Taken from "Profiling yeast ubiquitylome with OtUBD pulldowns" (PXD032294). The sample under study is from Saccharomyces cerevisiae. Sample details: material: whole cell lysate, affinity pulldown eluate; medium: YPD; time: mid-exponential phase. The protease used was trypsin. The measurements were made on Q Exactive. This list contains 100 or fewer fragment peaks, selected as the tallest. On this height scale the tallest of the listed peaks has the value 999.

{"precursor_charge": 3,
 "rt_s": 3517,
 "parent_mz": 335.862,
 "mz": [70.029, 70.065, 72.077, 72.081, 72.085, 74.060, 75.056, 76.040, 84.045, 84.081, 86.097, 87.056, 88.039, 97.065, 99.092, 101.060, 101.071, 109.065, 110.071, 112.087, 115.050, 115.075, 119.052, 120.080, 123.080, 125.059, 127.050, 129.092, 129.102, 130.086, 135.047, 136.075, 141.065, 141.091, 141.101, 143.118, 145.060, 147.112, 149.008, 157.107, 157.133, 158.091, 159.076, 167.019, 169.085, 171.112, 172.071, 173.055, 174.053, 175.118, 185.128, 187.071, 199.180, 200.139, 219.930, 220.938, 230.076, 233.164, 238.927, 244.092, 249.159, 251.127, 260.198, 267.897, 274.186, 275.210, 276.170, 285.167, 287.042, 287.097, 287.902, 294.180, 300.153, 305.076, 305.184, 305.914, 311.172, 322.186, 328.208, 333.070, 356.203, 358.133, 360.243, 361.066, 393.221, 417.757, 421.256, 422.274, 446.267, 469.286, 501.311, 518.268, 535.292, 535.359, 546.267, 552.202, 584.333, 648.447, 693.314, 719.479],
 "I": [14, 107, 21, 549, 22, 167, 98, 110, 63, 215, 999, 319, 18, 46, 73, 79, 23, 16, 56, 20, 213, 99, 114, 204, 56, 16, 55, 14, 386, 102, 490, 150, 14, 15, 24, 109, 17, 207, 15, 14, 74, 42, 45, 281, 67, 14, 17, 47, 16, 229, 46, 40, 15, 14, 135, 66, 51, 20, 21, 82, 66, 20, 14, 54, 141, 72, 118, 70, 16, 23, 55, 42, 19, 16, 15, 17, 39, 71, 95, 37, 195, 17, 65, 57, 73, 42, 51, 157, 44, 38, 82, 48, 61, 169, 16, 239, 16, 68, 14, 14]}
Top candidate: GGGDALIFKK
How sure: near certain
Calculated monoisotopic mass: 1004.5655 Da; Bonds covered: 8 of 9; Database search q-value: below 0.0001; Measured neutral mass: 1004.564 Da
Peaks accounted for: y1++ (74.060), imm K-NH3 (84.081), imm L/I (86.097), a2+ (87.056), imm D (88.039), b2+ (115.050), imm F (120.080), y1-H2O+ (129.102), y1-NH3+ (130.086), y1+ (147.112), b3+ (172.071), GGD internal (230.076), GDA internal (244.092), y2+ (275.210), b4+ (287.097), DAL internal (300.153), b5+ (358.133), y6++ (360.243), y7++ (417.757), y3+ (422.274), y8++ (446.267), y4+ (535.359), y5+ (648.447), y6+ (719.479)